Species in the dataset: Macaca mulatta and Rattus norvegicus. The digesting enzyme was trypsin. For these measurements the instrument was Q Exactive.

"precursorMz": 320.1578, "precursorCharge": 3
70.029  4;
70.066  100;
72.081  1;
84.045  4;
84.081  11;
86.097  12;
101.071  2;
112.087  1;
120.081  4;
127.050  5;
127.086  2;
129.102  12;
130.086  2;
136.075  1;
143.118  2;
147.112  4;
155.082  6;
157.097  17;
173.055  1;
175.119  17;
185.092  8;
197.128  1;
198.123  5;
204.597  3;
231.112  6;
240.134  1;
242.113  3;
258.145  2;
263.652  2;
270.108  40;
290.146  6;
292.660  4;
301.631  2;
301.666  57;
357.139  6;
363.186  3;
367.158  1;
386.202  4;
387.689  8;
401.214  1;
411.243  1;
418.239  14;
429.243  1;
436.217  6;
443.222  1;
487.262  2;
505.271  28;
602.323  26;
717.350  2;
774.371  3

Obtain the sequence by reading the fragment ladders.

Neutral mass 957.452 Da (precursor m/z 320.1578, 3+).

y ions, from the C-terminus, starting at water plus a proton (19.018):
y1 175.119: +156.101 = R
y2 290.146: +115.027 = D
y3 418.239: +128.093 = K
y4 505.271: +87.032 = S
y5 602.323: +97.052 = P
y6 717.350: +115.027 = D
y7 774.371: +57.021 = G
The whole peptide (MH+) lies 184.09 above the last y ion, matching maybe P + S; order not shown

b-ion series, N-terminus onward, starting at 1.007 (a proton):
b2 185.092: +184.085 = maybe P + S; order not shown
b3 242.113: +57.021 = G
b4 357.139: +115.026 = D

Combined: <gap 184.085>GDPSKDR. These steps give only the mass of each gap.

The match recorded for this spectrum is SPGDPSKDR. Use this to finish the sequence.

184.085 = SP (calculated 184.085)
Total: 957.452 Da calculated, 957.452 Da from the precursor.

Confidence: 99%
Fragment assignments:
ion	m/z
y(1)	175.119
y(2)	290.146
y(3)	418.239
y(4)	505.271
y(5)	602.323
y(5)^2	301.666
y(6)	717.350
y(7)	774.371
y(7)^2	387.689
y(8)^2	436.217
b(2)	185.092
b(3)	242.113
b(4)	357.139
y(3)-NH3	401.214
y(4)-H2O	487.262
y(5)-H2O^2	292.660
a(2)	157.097
int(PG-CO)	127.086
int(PG)	155.082
int(GD)	173.055
int(PGD)	270.108
int(PGDP)	367.158
immonium P	70.066
immonium K-NH3	84.081
immonium R-NH3	112.087